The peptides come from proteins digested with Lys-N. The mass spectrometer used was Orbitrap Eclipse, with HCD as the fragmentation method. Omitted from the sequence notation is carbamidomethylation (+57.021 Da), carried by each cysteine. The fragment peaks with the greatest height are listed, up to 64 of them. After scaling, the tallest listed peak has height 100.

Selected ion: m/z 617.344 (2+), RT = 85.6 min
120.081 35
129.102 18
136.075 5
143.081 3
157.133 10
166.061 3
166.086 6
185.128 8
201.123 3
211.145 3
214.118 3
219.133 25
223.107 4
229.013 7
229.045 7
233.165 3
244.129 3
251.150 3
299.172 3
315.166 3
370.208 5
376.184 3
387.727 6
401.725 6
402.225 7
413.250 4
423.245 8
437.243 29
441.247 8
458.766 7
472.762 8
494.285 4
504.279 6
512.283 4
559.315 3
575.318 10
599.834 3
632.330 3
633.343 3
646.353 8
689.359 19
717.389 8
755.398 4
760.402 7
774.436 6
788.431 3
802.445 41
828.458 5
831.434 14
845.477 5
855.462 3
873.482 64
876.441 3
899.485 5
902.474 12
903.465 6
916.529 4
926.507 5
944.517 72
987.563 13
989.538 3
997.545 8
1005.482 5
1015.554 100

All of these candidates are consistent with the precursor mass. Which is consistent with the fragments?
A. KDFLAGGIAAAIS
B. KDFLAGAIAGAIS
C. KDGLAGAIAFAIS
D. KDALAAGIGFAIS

Which one? A, KDFLAGGIAAAIS.

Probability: 99%
Interpreted peaks: 120.081 = immonium F, 143.081 = internal AA, 157.133 = internal LA-28, 185.128 = internal LA, 201.123 = y2-18, 214.118 = internal AAA, 219.133 = y2, 244.129 = b2, 299.172 = internal LAGG, 376.184 = internal DFL, 401.725 = b8(2+), 437.243 = b9(2+), 472.762 = b10(2+), 504.279 = b4, 575.318 = b5, 689.359 = b7, 802.445 = b8, 855.462 = b9-18, 873.482 = b9, 926.507 = b10-18, 944.517 = b10, 987.563 = a11, 997.545 = b11-18, 1015.554 = b11